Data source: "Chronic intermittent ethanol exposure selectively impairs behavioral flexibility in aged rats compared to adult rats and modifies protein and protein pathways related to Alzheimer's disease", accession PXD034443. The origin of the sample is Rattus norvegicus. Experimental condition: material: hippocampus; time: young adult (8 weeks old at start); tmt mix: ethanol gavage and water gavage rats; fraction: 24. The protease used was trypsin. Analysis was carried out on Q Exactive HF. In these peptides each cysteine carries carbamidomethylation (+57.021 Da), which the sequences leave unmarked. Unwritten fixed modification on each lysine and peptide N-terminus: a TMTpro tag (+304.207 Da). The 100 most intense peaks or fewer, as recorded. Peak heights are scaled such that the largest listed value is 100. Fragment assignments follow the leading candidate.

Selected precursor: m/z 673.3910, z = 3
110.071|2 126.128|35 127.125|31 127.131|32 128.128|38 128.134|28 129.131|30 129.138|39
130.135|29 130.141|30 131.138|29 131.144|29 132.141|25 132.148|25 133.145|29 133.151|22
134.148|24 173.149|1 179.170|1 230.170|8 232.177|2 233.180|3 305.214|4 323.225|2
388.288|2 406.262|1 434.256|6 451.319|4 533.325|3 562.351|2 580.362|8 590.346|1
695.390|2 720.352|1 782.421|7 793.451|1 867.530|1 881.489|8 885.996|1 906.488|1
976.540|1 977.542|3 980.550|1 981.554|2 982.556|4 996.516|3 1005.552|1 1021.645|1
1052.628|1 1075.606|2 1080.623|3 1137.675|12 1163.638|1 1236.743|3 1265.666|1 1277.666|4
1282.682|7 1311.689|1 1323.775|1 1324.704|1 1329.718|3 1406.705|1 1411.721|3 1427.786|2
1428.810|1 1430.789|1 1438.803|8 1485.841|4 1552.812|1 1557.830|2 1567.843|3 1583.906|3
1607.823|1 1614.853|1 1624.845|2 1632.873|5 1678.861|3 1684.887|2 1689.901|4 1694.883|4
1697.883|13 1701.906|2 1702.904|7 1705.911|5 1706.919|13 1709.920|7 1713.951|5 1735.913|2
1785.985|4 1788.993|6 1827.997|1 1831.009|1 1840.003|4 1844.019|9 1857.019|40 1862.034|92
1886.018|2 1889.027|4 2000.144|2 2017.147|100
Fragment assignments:
451.319: y1
580.362: y2
695.390: y3
782.421: y4
881.489: y5
996.516: y6
1428.810: y7
1485.841: y8
434.256: b1
533.325: b2
590.346: b3
1137.675: b5
1236.743: b6
1323.775: b7
1438.803: b8
1567.843: b9
406.262: a1
562.351: a3
305.214: tag ion
126.128: tag reporter
127.125: tag reporter
127.131: tag reporter
128.128: tag reporter
128.134: tag reporter
129.131: tag reporter
129.138: tag reporter
130.135: tag reporter
130.141: tag reporter
131.138: tag reporter
131.144: tag reporter
132.141: tag reporter
132.148: tag reporter
133.145: tag reporter
133.151: tag reporter
134.148: tag reporter
Putative IDs:
#1 EVGKDVSDEK 99%
Chemical formula: C69[13C]21H151N15[15N]6O29
Calculated monoisotopic mass: 2017.1513 Da
Mass error: -0.1 ppm
Matched intensity: 57%
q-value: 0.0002
Order taken from the database: none